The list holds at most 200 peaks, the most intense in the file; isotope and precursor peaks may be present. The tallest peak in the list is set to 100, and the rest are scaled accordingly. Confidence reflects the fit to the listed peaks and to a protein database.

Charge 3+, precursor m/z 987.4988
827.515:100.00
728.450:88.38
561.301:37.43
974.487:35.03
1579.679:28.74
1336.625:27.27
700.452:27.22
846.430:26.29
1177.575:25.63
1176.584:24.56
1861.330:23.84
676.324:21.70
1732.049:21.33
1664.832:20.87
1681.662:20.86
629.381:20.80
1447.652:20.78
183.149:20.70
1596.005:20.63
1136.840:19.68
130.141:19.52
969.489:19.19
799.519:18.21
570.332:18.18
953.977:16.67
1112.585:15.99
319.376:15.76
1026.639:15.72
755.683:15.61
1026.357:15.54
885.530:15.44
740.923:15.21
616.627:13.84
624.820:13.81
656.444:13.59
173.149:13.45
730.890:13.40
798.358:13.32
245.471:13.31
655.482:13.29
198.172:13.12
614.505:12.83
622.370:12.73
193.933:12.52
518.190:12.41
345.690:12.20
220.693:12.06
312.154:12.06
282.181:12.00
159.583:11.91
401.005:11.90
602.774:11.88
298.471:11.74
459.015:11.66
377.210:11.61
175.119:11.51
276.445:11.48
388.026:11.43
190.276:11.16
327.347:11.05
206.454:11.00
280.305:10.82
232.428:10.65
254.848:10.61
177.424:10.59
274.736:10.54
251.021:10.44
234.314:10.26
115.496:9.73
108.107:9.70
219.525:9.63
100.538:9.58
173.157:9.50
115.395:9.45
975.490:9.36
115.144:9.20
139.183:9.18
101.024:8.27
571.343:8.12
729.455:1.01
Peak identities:
m/z 130.141: tag reporter
m/z 175.119: y1+
m/z 282.181: int. PLA
m/z 561.301: y5+
m/z 629.381: b4+
m/z 676.324: y6+
m/z 700.452: a5+
m/z 728.450: b5+
m/z 729.455: b5+ 13C
m/z 799.519: a6+
m/z 827.515: b6+
m/z 846.430: y8+
m/z 974.487: y9+
m/z 975.490: y9+ 13C
m/z 1176.584: y11+
m/z 1336.625: y12+
m/z 1447.652: y13-H2O+
Possible identities: {"VDK(+229.16)GVVPLAGTDNEC(+57.02)TTQGLDGLSER": "90%"}
Elemental formula: C120[13C]4H207N34[15N]O46S; Precursor error: -0.5 ppm; Explained intensity: 37%; Bond coverage: 10 of 25; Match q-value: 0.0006; Residues whose order the peaks leave open: V1-G4, P7-E14, G19-L20, G22-E25

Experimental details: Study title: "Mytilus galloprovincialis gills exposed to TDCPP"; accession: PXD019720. This sample is of Mytilus galloprovincialis origin. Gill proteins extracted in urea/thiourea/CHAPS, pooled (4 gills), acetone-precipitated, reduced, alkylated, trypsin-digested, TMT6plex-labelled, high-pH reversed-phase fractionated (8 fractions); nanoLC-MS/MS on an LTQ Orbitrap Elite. The peptides come from proteins digested with trypsin. Spectrometer: LTQ Orbitrap Elite.